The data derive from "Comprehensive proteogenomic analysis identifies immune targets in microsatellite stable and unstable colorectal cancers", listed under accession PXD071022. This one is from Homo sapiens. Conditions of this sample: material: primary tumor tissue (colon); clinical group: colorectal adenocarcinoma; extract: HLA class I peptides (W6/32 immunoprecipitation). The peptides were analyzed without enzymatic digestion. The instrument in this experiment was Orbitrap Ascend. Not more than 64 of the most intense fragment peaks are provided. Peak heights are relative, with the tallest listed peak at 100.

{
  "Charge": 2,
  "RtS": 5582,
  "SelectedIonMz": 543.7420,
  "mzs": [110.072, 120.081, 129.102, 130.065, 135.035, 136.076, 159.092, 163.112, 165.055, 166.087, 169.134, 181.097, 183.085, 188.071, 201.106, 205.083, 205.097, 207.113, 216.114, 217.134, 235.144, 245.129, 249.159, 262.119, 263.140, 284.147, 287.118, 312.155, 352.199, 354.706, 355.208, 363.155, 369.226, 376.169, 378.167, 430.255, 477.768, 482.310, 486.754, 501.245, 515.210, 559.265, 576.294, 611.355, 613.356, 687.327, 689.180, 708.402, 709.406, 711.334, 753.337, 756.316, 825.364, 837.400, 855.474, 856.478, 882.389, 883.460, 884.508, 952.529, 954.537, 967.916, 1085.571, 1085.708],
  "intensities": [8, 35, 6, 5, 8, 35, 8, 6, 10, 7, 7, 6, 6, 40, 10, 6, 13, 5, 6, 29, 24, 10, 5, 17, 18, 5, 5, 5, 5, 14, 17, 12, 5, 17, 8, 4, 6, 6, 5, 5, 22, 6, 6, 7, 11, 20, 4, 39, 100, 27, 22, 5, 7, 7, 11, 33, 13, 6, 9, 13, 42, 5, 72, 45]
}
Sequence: KAMMESFGW (fairly high)
Modified residues: none
Precursor mass error: +1.9 ppm
Protein: (Lyso)-N-acylphosphatidylethanolamine lipase (ABHD4, Q8TB40)
Protein positions: 257-265
Species: Homo sapiens
Precursor neutral mass: 1085.469 Da
Residues whose order the peaks leave open: K1-F7
Fragment annotation: 120.08 -> imm F, 159.09 -> imm W, 205.10 -> y1, 262.12 -> y2, 825.36 -> b7, 882.39 -> b8
Looks chimeric with: MPFPELPRP [z=2] - 369.23 -> y3, 376.17 -> b3, 482.31 -> y4, 611.36 -> y5, 708.40 -> y6, 855.47 -> y7, 952.53 -> y8